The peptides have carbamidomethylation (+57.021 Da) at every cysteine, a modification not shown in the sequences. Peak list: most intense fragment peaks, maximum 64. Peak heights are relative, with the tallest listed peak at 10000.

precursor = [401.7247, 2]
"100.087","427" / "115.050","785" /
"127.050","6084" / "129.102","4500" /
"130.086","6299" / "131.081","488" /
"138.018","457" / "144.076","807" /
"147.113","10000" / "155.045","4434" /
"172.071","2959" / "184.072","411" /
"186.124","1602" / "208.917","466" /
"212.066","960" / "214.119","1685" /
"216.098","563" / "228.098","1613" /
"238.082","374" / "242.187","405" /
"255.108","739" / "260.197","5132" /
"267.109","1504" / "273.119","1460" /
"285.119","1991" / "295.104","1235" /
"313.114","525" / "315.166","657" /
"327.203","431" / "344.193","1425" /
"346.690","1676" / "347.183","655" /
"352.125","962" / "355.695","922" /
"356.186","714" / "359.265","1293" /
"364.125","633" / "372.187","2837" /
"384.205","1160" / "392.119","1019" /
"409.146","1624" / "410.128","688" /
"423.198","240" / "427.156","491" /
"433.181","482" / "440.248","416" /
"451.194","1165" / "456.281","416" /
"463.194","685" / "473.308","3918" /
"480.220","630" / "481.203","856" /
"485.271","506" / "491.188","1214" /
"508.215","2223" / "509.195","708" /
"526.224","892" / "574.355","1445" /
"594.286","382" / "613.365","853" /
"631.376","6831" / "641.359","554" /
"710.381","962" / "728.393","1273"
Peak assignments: [(147.113, "y1"), (260.197, "y2"), (359.265, "y3"), (473.308, "y4"), (574.355, "y5"), (631.376, "y6"), (172.071, "b2"), (129.102, "y1-H2O"), (130.086, "y1-NH3"), (242.187, "y2-H2O"), (456.281, "y4-NH3"), (613.365, "y6-H2O"), (728.393, "y7-NH3"), (155.045, "b2-NH3"), (212.066, "b3-NH3"), (313.114, "b4-NH3"), (427.156, "b5-NH3"), (526.224, "b6-NH3"), (144.076, "a2"), (186.124, "NV-CO internal"), (214.119, "NV internal"), (216.098, "TN internal"), (255.108, "NGT-H2O internal"), (273.119, "NGT internal"), (315.166, "TNV internal"), (327.203, "NVI internal"), (372.187, "GTNV internal")]
Putative peptide: GNGTNVIK (0.99)
PTMs: none; Calculated mass: 801.4345 Da; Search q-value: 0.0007; Protein match: Mitochondrial adenyl nucleotide antiporter SLC25A24 (SLC25A24, Q6NUK1); Position in protein: 253-260; Species: Homo sapiens; Measured neutral mass: 801.435 Da

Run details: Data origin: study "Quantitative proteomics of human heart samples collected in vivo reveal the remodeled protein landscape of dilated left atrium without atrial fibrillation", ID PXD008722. The sample material stems from Homo sapiens. Sample conditions: material: right atrium biopsy; clinical group: mitral valve regurgitation; fraction: 11. Proteolysis: trypsin. Setup: Q Exactive, HCD.